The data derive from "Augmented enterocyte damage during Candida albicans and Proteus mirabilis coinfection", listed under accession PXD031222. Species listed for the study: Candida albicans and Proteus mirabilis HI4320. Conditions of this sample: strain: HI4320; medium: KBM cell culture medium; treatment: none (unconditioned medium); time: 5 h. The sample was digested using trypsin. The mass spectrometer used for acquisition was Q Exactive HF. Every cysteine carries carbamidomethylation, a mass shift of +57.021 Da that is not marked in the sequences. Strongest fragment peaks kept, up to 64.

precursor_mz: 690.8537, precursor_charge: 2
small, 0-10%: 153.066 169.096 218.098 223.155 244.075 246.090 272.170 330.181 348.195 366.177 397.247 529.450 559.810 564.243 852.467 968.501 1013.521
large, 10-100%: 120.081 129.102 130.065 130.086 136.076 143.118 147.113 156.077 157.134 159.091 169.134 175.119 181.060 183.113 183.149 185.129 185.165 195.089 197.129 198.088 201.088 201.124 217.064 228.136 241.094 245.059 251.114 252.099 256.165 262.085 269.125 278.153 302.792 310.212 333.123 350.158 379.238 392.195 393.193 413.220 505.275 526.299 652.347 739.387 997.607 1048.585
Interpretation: M[Oxidation]NAPVISFINMK (99%)
Modifications: oxidation on M1
Molecular formula: C61H101N15O17S2
Monoisotopic mass: 1379.6941 Da
Precursor mass error: -0.9 ppm
Cleavages seen: 8 of 11
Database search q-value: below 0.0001
Protein: Phage replication protein (EP0005, B4EV48)
Organism: Proteus mirabilis
Peak annotations: 262.085 -> b2, 333.123 -> b3, 269.125 -> b3-CH4SO, 120.081 -> immonium F, 245.059 -> b2-NH3, 392.195 -> y3, 198.088 -> b2-CH4SO, 147.113 -> y1, 1048.585 -> y9, 310.212 -> int. PVI, 129.102 -> y1-H2O, 505.275 -> y4, 278.153 -> y2, 652.347 -> y5, 130.086 -> y1-NH3, 852.467 -> y7, 366.177 -> b4-CH4SO, 397.247 -> int. PVIS, 244.075 -> b2-H2O